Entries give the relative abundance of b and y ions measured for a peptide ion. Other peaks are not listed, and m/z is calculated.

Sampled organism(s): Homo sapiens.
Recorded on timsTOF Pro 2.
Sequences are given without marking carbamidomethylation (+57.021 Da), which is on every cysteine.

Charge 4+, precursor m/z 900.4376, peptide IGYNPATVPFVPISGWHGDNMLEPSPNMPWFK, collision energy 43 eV
294.18 18 [y2]
334.18 14 [b3]
448.22 59 [b4]
460.23 62 [y7^2]
480.26 15 [y3]
503.74 20 [y8^2]
545.27 12 [b5]
552.27 70 [y9^2]
577.31 39 [y4]
616.31 22 [b6]
616.79 17 [y10^2]
673.33 12 [y11^2]
708.35 32 [y5]
717.36 32 [b7]
816.43 99 [b8]
822.40 23 [y6]
853.39 10 [y14^2]
913.48 33 [b9]
919.45 79 [y7]
950.43 17 [y16^2]
1005.00 27 [b19^2]
1006.48 31 [y8]
1043.47 38 [y17^2]
1060.55 55 [b10]
1062.02 12 [b20^2]
1071.98 31 [y18^2]
1103.53 100 [y9]
1115.50 23 [y19^2]
1127.54 23 [b21^2]
1159.61 70 [b11]
1172.04 14 [y20^2]
1184.08 27 [b22^2]
1220.56 26 [y21^2]
1232.58 19 [y10]
1248.60 12 [b23^2]
1256.67 5 [b12]
1270.10 12 [y22^2]
1340.65 2 [b25^2]
1343.63 5 [y23^2]
1345.66 17 [y11]
1369.75 18 [b13]
1392.16 9 [y24^2]
1441.69 20 [y25^2]
1476.70 5 [y12]
1513.80 16 [b15]

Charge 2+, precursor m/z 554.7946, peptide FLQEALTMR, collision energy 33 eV
306.16 19 [y2]
389.22 39 [b3]
407.21 19 [y3]
518.26 35 [b4]
520.29 28 [y4]
591.33 32 [y5]
720.37 69 [y6]
848.43 100 [y7]
961.51 8 [y8]

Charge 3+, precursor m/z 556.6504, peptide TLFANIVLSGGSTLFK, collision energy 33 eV
294.18 33 [y2]
362.21 25 [b3]
407.27 22 [y3]
433.24 21 [b4]
455.26 38 [y9^2]
508.31 28 [y4]
547.29 46 [b5]
595.34 34 [y5]
618.35 20 [y12^2]
652.37 30 [y6]
660.37 43 [b6]
709.39 38 [y7]
759.44 22 [b7]
796.42 100 [y8]
909.50 38 [y9]
1008.57 26 [y10]

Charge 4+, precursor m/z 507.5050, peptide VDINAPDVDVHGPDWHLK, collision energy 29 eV
260.20 46 [y2]
328.19 68 [b3]
397.26 26 [y3]
426.72 39 [y7^2]
442.23 47 [b4]
495.25 54 [y8^2]
513.27 45 [b5]
544.79 63 [y9^2]
583.34 37 [y4]
602.30 45 [y10^2]
651.83 11 [y11^2]
665.33 26 [b13^2]
709.35 68 [y12^2]
757.87 100 [y13^2]
793.39 47 [y14^2]
795.41 10 [y6]
824.41 52 [b8]
850.41 26 [y15^2]
852.44 35 [y7]
989.50 30 [y8]
1088.56 5 [y9]
1417.69 15 [y12]

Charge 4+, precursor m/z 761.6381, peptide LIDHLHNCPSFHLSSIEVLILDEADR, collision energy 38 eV
227.18 34 [b2]
361.18 48 [y3]
472.76 50 [y8^2]
490.23 37 [y4]
592.35 32 [b5]
594.28 14 [b10^2]
605.25 34 [y5]
718.34 77 [y6]
729.40 29 [b6]
736.35 34 [b12^2]
792.89 22 [b13^2]
831.42 100 [y7]
836.41 68 [b14^2]
843.45 24 [b7]
879.92 39 [b15^2]
928.99 49 [y16^2]
936.46 22 [b16^2]
944.50 28 [y8]
972.51 22 [y17^2]
1000.99 49 [b17^2]
1003.48 17 [b8]
1043.57 27 [y9]
1050.52 74 [b18^2]
1100.53 22 [b9]
1107.06 23 [b19^2]
1172.62 4 [y10]
1226.60 42 [y21^2]

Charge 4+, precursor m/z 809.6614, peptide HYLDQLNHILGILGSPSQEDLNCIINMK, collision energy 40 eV
278.15 20 [y2]
301.13 18 [b2]
392.20 33 [y3]
414.21 18 [b3]
446.72 42 [y7^2]
503.26 32 [y8^2]
505.28 34 [y4]
511.25 23 [b8^2]
529.24 4 [b4]
560.78 28 [y9^2]
567.79 46 [b9^2]
618.36 35 [y5]
624.33 9 [b10^2]
625.30 5 [y10^2]
652.84 32 [b11^2]
657.30 19 [b5]
689.33 20 [y11^2]
709.38 100 [b12^2]
765.92 21 [b13^2]
770.38 2 [b6]
778.40 57 [y6]
781.37 62 [y13^2]
794.44 35 [b14^2]
837.95 40 [b15^2]
884.43 17 [b7]
886.48 9 [b16^2]
892.44 41 [y7]
929.99 17 [b17^2]
994.02 18 [b18^2]
994.99 32 [y18^2]
1005.52 19 [y8]
1021.48 18 [b8]
1051.53 63 [y19^2]
1058.54 25 [b19^2]
1116.06 22 [b20^2]
1120.55 13 [y9]
1134.57 10 [b9]
1172.60 18 [b21^2]
1176.61 12 [y21^2]
1229.62 8 [b22^2]
1247.65 13 [b10]
1249.59 17 [y10]
1304.67 19 [b11]
1309.64 5 [b23^2]
1366.18 2 [b24^2]
1377.65 9 [y11]
1417.76 6 [b12]
1464.68 5 [y12]
1587.86 11 [b14]

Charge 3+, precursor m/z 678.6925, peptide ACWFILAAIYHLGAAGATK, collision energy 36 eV
232.08 76 [b2]
376.22 55 [y4]
518.29 53 [y6]
551.31 96 [y11^2]
565.22 47 [b4]
575.31 58 [y7]
586.82 91 [y12^2]
622.34 76 [y13^2]
688.40 56 [y8]
735.43 100 [y15^2]
808.96 56 [y16^2]
902.00 88 [y17^2]
988.52 41 [y10]
1101.61 56 [y11]
1209.61 54 [b10]
1243.68 20 [y13]
1356.76 68 [y14]
1616.92 8 [y16]